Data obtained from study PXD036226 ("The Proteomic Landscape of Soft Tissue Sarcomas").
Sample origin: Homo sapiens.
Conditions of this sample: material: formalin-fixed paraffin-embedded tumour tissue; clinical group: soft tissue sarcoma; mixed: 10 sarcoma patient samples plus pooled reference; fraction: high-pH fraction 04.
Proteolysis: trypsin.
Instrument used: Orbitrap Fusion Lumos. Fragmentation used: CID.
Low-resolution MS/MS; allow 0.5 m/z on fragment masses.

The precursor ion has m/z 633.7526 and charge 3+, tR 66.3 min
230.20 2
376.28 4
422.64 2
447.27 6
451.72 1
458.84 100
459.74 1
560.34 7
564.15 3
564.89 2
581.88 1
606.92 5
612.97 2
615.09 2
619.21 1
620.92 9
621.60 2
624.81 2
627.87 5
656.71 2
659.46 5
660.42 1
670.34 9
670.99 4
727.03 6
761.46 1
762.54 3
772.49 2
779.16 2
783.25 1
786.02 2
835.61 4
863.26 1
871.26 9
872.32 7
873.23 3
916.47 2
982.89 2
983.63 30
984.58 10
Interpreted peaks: none
What it could be: unknown